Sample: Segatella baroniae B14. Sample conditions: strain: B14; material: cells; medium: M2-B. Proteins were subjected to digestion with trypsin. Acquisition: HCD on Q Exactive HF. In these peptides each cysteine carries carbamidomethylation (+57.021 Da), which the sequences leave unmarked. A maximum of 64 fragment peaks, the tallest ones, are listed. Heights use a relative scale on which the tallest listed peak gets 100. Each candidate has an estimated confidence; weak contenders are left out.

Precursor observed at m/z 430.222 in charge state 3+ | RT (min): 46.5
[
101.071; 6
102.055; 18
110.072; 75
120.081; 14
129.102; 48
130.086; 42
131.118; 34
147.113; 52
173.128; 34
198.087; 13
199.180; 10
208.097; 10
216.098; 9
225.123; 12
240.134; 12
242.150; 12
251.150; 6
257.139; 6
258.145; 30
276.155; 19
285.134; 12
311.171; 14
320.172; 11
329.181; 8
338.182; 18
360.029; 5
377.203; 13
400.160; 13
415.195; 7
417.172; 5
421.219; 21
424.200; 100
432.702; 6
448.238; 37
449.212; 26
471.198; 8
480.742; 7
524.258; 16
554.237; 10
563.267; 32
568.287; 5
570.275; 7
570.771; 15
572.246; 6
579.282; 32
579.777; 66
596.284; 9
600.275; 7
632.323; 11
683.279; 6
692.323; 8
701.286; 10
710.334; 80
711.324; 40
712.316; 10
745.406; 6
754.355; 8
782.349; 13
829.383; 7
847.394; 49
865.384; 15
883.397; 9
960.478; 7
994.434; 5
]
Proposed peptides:
  IQSIHFDATEK, probability 0.99
PTMs: none
Elemental formula: C57H89N15O19
Monoisotopic mass: 1287.6459 Da
Protein: Ribosomal subunit interface protein (raiA, D8DU26)
Location: 5-15
Stretches of unproven order: I1-Q2
Assigned peaks: 147.113 [y1]; 276.155 [y2]; 377.203 [y3]; 448.238 [y4]; 563.267 [y5]; 710.334 [y6]; 847.394 [y7]; 424.200 [y7^2+]; 960.478 [y8]; 480.742 [y8^2+]; 524.258 [y9^2+]; 242.150 [b2]; 329.181 [b3]; 129.102 [y1-H2O]; 130.086 [y1-NH3]; 258.145 [y2-H2O]; 692.323 [y6-H2O]; 829.383 [y7-H2O]; 415.195 [y7-H2O^2+]; 579.282 [y10-H2O^2+]; 579.777 [y10-NH3^2+]; 225.123 [b2-NH3]; 311.171 [b3-H2O]; 198.087 [int(QS-H2O)]; 216.098 [int(QS)]; 251.150 [int(IH)]; 257.139 [int(HF-CO)]; 285.134 [int(HF)]; 320.172 [int(SIH-H2O)]; 338.182 [int(SIH)]; 400.160 [int(HFD)]; 471.198 [int(HFDA)]; 101.071 [Imm-Q]; 102.055 [Imm-E]; 110.072 [Imm-H]; 120.081 [Imm-F]